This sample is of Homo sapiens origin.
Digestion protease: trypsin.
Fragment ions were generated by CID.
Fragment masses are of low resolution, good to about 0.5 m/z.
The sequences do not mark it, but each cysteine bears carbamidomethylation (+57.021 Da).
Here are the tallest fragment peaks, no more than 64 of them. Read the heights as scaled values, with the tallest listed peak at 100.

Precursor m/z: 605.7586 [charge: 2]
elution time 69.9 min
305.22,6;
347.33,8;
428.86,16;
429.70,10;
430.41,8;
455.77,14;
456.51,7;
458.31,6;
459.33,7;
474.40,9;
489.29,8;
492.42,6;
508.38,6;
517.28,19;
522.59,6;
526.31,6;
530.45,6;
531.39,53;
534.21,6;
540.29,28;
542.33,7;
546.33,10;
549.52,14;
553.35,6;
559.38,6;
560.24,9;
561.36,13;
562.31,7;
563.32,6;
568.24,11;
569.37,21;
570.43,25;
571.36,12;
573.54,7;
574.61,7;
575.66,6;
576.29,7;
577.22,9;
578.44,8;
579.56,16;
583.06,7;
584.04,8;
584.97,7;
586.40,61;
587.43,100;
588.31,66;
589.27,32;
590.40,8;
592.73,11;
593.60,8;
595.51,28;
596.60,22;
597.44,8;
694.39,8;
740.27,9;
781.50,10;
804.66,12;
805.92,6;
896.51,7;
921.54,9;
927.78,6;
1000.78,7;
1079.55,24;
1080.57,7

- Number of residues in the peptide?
  12 residues long.

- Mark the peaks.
    492.42 y5
  694.39 y7 +SD
  781.50 y8 +S
  896.51 y9 +D
  430.41 b4
  517.28 b5 +S
  921.54 b9
  1079.55 b11 +SA
  586.40 b6-18
  489.29 a5
  576.29 a6
  1080.57 b11 M+1

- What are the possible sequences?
  NSLDSSDSDSAL
Confidence: 99%

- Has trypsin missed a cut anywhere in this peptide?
  Zero missed sites.

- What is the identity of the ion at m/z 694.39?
  m/z 694.39 is labelled y7, which refers to the last 7 residues (SDSDSAL), charge 1+.

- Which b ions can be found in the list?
  b4, b5, b9 and b11.